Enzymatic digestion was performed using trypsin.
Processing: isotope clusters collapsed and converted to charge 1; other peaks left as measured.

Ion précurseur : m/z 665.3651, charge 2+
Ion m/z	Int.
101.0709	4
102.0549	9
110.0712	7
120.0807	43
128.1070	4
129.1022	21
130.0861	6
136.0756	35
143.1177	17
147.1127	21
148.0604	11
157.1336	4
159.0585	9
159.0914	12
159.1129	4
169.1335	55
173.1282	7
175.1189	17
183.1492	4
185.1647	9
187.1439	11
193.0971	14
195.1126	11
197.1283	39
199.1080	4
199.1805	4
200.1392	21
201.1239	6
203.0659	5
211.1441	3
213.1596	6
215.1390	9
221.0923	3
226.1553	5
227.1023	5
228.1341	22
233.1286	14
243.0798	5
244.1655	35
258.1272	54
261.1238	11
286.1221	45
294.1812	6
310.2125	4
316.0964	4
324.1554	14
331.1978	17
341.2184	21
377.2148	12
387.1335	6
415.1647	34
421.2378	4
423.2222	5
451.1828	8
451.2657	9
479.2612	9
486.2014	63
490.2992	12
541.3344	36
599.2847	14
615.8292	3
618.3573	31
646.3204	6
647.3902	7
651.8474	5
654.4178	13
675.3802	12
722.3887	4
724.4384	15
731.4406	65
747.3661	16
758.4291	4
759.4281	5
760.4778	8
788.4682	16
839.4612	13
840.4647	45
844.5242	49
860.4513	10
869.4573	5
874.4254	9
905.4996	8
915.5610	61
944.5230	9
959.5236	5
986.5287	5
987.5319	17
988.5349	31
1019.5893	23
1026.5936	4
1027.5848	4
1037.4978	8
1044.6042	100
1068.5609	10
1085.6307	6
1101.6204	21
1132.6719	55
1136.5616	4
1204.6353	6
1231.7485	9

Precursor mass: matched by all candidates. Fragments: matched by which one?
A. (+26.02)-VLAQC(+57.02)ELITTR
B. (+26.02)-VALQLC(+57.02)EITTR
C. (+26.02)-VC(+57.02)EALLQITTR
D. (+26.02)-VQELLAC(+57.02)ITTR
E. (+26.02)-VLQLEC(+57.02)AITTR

Selected: C, (+26.02)-VC(+57.02)EALLQITTR. A count of matched b and y ions gives 5 for A, 6 for B, 13 for C, 4 for D and 4 for E.

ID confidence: 90%
Peak assignments: 175.1189 -> y_1+; 377.2148 -> y_3+; 490.2992 -> y_4+; 618.3573 -> y_5+; 731.4406 -> y_6+; 844.5242 -> y_7+; 915.5610 -> y_8+; 1044.6042 -> y_9+; 1204.6353 -> y_10+; 286.1221 -> b_2+; 415.1647 -> b_3+; 486.2014 -> b_4+; 599.2847 -> b_5+; 1026.5936 -> y_9-H2O+; 1027.5848 -> y_9-NH3+; 258.1272 -> a_2+; 101.0709 -> immonium Q; 102.0549 -> immonium E